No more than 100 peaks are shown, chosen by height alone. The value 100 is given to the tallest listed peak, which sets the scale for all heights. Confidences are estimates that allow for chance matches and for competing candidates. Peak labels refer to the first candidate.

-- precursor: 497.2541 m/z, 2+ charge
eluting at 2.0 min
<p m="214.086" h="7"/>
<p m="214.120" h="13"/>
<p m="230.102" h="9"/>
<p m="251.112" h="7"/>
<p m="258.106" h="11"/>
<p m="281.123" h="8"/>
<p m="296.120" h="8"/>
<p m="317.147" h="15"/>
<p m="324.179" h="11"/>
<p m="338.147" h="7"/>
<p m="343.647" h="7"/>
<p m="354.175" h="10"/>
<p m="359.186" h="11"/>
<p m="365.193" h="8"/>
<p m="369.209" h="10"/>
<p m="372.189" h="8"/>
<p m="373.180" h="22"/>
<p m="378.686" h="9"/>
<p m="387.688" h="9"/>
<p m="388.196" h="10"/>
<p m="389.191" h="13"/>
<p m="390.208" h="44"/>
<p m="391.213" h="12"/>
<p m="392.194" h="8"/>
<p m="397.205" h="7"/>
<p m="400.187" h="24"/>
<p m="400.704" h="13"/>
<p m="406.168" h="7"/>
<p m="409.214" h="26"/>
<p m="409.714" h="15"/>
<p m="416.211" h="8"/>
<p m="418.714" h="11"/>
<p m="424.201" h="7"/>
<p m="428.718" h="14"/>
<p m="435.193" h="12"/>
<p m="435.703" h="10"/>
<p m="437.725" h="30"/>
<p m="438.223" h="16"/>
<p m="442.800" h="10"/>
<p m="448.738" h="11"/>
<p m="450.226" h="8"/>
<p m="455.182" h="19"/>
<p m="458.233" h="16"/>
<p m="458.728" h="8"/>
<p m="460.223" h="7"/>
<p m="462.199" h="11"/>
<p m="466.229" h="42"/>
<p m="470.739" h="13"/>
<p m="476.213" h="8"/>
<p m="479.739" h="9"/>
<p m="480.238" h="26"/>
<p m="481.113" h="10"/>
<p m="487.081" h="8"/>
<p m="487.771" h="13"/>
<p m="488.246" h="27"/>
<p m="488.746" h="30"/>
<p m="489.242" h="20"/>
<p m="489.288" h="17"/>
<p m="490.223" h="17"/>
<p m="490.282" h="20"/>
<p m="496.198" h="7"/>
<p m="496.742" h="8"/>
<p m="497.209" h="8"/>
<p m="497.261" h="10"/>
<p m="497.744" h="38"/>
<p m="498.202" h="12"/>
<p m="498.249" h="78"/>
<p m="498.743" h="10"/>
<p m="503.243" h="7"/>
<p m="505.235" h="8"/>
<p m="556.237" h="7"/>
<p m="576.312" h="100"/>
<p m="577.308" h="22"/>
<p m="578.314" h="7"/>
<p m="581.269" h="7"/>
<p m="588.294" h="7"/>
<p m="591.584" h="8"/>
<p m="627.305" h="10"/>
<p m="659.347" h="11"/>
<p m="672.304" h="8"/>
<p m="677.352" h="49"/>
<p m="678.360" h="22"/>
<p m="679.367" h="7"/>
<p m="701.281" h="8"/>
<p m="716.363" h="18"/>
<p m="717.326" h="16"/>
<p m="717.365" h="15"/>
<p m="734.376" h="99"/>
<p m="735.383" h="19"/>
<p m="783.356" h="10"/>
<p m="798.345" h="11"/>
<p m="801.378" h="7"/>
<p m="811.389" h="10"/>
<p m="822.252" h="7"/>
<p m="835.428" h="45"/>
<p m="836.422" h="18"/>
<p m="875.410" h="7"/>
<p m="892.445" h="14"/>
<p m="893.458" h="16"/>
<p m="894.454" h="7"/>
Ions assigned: 317.147 is b4, 359.186 is y7-NH3²⁺, 373.180 is y3-NH3, 390.208 is y3, 391.213 is y3 13C, 400.187 is b5-H2O, 409.214 is y8-H2O²⁺, 409.714 is y8-H2O²⁺ 13C, 437.725 is y9-H2O²⁺, 488.246 is parent-H2O²⁺, 488.746 is parent-NH3²⁺, 489.288 is y4, 505.235 is b6, 576.312 is y5, 659.347 is y6-H2O, 677.352 is y6, 678.360 is y6 13C, 679.367 is y6 13C2, 716.363 is y7-H2O, 717.365 is y7-H2O 13C, 734.376 is y7, 735.383 is y7 13C, 801.378 is b9-H2O, 835.428 is y8, 875.410 is y9-NH3, 892.445 is y9
What it could be:
#1 TGTGTSVSQR (very strong)
PTMs: none
Molecular formula: C38H68N14O17
Calculated monoisotopic mass: 992.4887 Da
Explained intensity: 43%
Bond coverage: 7 of 9
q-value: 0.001
Protein: Alpha-galactosidase (CHGG_05660, Q2H6Q5)
Organism: Chaetomium globosum
Precursor neutral mass: 992.494 Da

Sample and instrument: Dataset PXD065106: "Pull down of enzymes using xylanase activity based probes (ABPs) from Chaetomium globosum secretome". The sample was sourced from Chaetomium globosum. Experimental condition: material: secretome; medium: Mandels medium with 10 g/L arabinoxylan; extract: streptavidin bead pull-down, tryptic digest. Proteins were cut into peptides with trypsin. Recorded on timsTOF HT.